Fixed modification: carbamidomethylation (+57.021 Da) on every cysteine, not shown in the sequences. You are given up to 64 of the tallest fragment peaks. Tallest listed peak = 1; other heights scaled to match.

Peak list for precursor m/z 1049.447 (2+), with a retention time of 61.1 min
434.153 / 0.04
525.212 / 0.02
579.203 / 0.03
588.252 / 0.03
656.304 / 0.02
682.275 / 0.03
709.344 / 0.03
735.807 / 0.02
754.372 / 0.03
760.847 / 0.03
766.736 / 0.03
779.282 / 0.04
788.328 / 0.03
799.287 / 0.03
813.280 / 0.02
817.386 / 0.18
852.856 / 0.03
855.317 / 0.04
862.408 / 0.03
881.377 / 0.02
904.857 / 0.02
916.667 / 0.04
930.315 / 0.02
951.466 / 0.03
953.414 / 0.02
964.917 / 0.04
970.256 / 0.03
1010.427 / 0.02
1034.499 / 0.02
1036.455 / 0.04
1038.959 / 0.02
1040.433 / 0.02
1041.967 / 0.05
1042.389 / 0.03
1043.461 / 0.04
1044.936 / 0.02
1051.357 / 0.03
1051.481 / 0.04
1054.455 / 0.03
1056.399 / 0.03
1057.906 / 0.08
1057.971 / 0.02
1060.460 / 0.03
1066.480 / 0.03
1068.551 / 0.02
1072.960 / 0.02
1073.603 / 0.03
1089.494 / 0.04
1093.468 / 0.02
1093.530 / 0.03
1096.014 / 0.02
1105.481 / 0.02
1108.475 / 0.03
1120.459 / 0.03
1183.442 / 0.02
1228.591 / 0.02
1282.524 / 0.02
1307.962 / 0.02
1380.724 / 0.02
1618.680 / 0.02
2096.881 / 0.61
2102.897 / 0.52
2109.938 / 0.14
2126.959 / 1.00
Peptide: CCIFESGPACVPPVSM[Oxidation]DR
Assignment confidence: 0.60
Annotation: b3 434.153, b6-H2O 779.282, y7 817.386, p-H2O^2+ 1040.433

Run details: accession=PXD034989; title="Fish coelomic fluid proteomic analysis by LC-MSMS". The digestion used trypsin. The spectra were recorded on timsTOF Pro.